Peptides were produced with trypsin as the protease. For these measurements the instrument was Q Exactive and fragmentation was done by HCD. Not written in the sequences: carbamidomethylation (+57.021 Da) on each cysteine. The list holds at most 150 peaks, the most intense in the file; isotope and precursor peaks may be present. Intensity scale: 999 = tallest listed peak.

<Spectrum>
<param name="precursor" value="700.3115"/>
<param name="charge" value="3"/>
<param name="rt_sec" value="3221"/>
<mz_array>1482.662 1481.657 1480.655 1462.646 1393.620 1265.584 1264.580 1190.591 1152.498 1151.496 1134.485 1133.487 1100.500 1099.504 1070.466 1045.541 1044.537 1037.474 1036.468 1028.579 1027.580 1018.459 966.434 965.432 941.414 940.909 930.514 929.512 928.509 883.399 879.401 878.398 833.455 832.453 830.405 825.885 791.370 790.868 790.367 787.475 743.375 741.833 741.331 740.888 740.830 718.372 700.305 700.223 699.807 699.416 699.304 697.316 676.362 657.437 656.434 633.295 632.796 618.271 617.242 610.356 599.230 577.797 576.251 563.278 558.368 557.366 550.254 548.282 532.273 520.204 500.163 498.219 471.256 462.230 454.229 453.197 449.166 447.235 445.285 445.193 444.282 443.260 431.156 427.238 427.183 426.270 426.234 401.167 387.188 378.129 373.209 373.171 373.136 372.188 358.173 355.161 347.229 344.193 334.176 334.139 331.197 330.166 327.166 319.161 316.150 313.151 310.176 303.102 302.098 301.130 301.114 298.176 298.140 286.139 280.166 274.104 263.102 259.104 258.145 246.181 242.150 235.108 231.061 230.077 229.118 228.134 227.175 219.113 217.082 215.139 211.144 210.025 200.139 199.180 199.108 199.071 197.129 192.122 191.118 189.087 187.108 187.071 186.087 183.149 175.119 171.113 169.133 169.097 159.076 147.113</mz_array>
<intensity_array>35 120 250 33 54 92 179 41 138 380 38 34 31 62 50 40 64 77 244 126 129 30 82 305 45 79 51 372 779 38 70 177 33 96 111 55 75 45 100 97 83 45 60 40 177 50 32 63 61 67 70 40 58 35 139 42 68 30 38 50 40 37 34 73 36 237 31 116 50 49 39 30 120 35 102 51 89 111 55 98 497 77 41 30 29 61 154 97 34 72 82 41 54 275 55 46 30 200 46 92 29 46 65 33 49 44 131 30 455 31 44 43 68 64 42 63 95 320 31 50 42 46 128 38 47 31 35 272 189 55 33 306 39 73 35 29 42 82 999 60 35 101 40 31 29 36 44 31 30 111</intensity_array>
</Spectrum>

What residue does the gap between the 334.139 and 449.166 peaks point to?
The residue matching the gap of 115.027 is aspartate (D), residue mass 115.027.

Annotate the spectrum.
147.11,y(1)
191.12,a(2)
192.12,a(2) isotope
219.11,b(2)
258.15,AVS internal
274.10,DAS internal
286.14,DAV internal
298.14,VSE-H2O internal
302.10,DDA internal
303.10,DDA internal isotope
310.18,y(2)
316.15,VSE internal
330.17,SEL internal
334.14,b(3)
373.17,DAVS internal
378.13,FDD internal
387.19,AVSE internal
401.17,DDAV internal
431.16,b(4)-H2O
445.19,SELD internal
447.24,y(3)
449.17,b(4)
520.20,b(5)
548.28,y(4)
576.25,y(10)++
632.80,y(11)++
633.30,y(11)++ isotope
697.32,y(12)++
740.83,y(13)++
741.33,y(13)++ isotope
741.83,y(13)++ 2nd isotope
790.37,y(14)++
790.87,y(14)++ isotope
791.37,y(14)++ 2nd isotope
825.89,y(15)++
878.40,y(7)
879.40,y(7) isotope
883.40,y(16)++
940.91,y(17)++
941.41,y(17)++ isotope
965.43,y(8)
966.43,y(8) isotope
1018.46,y(9)-H2O
1036.47,y(9)
1037.47,y(9) isotope
1133.49,y(10)-H2O
1134.49,b(11)
1151.50,y(10)
1152.50,y(10) isotope
1264.58,y(11)
1265.58,y(11) isotope
1393.62,y(12)
1462.65,y(13)-H2O
1480.66,y(13)
1481.66,y(13) isotope
1482.66,y(13) 2nd isotope

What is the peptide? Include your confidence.
AFDDAVSELDASSNETHYK (0.99)
Further peaks fit a co-eluting peptide: SGNIVPISVNVGDK (2+, m/z 699.88): b(3) 259.10, y(3) 319.16, b(4) 372.19, b(5) 471.26, y(5) 532.27, y(7) 718.37, y(9) 928.51, y(10) 1027.58